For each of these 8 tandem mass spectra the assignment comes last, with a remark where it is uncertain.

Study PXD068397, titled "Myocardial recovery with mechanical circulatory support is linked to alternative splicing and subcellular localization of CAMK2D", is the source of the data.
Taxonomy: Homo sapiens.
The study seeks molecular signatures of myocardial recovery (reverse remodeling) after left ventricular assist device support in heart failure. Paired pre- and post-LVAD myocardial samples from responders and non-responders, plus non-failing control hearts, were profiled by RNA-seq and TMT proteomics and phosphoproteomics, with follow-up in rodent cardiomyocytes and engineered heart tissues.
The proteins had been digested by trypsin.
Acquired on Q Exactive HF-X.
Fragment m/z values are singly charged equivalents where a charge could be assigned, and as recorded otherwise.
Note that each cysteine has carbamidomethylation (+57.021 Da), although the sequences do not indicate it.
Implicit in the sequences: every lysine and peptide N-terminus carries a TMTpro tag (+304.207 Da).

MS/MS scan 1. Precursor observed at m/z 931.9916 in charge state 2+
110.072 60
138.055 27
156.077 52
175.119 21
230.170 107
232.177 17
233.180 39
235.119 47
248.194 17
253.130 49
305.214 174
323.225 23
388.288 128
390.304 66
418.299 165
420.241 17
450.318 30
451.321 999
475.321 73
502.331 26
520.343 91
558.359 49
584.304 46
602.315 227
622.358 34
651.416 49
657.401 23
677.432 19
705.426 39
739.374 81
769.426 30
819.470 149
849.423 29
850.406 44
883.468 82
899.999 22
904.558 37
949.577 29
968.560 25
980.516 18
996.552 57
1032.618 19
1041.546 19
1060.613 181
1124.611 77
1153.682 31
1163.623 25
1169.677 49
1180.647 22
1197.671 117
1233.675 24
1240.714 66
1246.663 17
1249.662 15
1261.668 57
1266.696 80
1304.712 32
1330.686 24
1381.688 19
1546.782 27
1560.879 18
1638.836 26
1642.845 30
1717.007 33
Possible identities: no reliable match

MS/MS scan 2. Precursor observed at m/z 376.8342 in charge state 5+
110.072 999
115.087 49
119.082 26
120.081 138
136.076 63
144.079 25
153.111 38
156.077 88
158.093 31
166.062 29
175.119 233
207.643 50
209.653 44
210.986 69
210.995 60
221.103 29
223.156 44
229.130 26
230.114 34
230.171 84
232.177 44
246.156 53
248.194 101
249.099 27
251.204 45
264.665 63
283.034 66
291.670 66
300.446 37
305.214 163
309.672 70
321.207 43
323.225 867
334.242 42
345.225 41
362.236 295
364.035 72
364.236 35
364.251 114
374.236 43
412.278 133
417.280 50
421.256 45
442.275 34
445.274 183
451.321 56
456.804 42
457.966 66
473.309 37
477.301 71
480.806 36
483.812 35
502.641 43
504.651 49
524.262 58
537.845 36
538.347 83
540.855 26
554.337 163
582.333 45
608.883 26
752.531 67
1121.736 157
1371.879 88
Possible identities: not identified

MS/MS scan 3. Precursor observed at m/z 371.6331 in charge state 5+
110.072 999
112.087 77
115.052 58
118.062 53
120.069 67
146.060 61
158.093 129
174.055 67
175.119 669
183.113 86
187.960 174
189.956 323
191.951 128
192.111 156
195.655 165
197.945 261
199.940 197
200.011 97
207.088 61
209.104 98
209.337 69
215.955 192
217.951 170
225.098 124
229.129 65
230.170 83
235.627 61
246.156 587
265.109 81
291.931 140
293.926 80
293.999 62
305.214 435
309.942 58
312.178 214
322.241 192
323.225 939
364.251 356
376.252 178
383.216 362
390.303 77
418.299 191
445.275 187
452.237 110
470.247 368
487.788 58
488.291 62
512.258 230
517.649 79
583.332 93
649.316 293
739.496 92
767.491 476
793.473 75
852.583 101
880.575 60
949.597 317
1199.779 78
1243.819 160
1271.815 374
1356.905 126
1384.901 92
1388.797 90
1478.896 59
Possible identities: no reliable match

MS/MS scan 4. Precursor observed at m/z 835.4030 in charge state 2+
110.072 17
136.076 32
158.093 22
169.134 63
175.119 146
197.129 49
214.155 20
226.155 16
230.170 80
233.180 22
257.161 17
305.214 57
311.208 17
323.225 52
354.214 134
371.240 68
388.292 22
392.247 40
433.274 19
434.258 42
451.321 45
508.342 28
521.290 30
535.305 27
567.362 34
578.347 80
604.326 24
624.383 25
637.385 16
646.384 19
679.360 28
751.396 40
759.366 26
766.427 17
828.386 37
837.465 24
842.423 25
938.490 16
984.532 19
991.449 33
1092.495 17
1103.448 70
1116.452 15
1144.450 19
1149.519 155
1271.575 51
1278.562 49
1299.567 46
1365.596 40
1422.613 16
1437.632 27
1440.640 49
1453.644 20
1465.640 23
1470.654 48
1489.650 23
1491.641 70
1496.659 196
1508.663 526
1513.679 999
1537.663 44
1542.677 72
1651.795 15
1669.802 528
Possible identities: none found

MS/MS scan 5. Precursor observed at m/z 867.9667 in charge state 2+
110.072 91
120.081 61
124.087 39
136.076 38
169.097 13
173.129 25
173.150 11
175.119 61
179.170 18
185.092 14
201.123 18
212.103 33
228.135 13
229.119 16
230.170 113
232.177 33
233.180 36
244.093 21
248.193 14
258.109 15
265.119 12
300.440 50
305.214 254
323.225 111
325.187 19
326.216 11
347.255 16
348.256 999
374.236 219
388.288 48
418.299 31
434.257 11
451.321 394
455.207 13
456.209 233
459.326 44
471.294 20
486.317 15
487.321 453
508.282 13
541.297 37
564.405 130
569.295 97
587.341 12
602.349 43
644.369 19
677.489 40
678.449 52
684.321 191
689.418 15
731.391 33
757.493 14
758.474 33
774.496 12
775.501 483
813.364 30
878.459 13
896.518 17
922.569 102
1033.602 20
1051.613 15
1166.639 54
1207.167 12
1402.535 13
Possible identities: none found

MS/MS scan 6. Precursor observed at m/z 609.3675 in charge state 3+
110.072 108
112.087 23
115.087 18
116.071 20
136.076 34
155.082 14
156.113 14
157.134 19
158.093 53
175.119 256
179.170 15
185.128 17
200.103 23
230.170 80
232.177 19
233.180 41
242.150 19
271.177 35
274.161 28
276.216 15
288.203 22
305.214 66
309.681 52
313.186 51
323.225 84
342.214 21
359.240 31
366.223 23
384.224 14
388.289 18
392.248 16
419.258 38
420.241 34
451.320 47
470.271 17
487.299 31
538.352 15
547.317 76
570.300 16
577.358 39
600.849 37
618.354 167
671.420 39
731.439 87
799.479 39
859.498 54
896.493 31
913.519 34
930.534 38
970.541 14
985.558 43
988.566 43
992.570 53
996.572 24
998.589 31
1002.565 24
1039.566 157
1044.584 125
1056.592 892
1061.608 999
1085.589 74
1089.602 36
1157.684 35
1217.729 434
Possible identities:
1) ANQLSSRSKAR	0.50
Assignments:
175.119 → y1
618.354 → b3
731.439 → b4
1061.608 → b7
158.093 → y1-NH3
1044.584 → b7-NH3
112.087 → imm(R-NH3)
305.214 → cleaved tag

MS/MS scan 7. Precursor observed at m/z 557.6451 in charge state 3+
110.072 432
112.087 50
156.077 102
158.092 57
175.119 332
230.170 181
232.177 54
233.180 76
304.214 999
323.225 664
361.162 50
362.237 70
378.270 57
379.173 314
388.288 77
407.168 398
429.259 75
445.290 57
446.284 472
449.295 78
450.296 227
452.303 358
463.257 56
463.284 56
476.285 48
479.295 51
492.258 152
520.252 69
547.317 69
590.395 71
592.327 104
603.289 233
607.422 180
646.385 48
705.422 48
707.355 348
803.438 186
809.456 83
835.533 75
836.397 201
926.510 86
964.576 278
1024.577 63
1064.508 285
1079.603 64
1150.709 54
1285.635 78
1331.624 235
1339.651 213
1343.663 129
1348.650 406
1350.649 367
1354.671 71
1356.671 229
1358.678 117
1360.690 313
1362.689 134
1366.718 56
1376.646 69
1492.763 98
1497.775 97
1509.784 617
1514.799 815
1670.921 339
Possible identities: none found

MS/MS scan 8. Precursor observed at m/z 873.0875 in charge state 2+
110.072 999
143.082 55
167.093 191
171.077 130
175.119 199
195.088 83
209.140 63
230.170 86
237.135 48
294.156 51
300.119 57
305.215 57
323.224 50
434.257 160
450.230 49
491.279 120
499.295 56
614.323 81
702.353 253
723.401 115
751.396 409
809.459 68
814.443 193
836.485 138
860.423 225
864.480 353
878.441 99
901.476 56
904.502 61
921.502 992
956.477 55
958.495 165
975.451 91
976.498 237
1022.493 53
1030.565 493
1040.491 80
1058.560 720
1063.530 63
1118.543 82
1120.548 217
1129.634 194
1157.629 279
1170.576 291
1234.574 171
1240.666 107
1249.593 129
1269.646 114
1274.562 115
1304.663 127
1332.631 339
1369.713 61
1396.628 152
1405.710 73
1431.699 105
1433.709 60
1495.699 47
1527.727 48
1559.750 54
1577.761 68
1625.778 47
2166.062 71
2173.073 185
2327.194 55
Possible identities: not identified